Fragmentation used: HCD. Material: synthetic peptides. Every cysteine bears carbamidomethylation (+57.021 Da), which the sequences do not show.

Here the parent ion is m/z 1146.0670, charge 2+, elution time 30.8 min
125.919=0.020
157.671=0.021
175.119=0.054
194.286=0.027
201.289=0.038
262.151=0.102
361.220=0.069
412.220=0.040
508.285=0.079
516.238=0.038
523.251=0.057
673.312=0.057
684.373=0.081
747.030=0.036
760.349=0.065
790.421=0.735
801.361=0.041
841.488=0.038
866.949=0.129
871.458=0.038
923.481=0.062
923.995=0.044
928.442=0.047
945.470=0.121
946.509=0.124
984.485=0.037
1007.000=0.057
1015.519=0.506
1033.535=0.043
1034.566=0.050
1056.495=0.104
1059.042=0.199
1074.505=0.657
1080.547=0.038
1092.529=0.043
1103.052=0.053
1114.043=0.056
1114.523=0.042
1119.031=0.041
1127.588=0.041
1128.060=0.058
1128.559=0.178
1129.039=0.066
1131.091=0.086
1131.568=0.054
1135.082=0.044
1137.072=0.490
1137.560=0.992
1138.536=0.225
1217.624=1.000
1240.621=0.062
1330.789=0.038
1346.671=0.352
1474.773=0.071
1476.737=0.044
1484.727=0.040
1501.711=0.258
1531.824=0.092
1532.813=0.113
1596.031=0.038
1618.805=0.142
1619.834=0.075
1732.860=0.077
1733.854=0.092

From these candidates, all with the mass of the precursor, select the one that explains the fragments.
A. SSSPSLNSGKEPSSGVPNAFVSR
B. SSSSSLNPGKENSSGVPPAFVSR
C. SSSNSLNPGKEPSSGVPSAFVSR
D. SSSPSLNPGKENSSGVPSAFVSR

A, peptide SSSPSLNSGKEPSSGVPNAFVSR.

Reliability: 0.99
Explained peaks: [(1217.624, "y12"), (1137.560, "prec-17^2"), (790.421, "y7"), (1074.505, "b11"), (1015.519, "y20^2"), (1137.072, "prec-18^2"), (1346.671, "y13"), (1501.711, "b16"), (1059.042, "y21^2"), (1618.805, "y16"), (946.509, "y9"), (945.470, "b10"), (1056.495, "b11-18"), (262.151, "y2"), (1733.854, "y17 isotope"), (508.285, "y4"), (1732.860, "y17"), (1474.773, "y14"), (361.220, "y3"), (760.349, "b8"), (923.481, "y18^2"), (673.312, "b7"), (175.119, "y1"), (928.442, "b10-17"), (1033.535, "y10"), (412.220, "internal PSLN")]